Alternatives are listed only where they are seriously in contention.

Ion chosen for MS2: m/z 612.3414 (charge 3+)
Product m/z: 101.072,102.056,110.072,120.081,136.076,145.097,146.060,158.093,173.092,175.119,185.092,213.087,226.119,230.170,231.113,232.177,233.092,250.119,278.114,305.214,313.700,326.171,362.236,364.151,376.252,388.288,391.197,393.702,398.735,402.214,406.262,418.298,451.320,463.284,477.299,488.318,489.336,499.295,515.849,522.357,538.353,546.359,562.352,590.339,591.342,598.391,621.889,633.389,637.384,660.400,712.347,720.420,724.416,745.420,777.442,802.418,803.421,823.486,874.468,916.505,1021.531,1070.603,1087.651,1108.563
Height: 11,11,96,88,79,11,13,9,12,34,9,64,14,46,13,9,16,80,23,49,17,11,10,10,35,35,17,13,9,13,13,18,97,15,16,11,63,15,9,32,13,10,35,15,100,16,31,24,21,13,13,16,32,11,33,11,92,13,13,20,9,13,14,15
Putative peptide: [+304.2071]-ALHTSFEQETLVR (confidence 90%)
Elemental formula: C75[13C]7H132N20[15N]2O25
Error: +6.2 ppm
Intensity explained: 28%
Backbone bonds with an ion: 9 of 12
Neutral mass: 1834.002 Da
Marked peaks:
175.119  y(1)
488.318  y(4)
745.420  y(6)
874.468  y(7)
1021.531  y(8)
1108.563  y(9)
376.252  b(1)
489.336  b(2)
313.700  b(3)^2
158.093  y(1)-17
398.735  b(5)-18^2
364.151  int SFE
101.072  imm. Q
102.056  imm. E
110.072  imm. H
120.081  imm. F
305.214  whole tag

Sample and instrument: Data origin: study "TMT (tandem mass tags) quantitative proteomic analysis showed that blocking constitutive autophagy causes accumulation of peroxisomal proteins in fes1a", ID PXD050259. Biological source: Arabidopsis thaliana. Sample details: material: seedlings; medium: MS solid medium. The protease used was trypsin. Data were collected with HCD fragmentation on Q Exactive HF.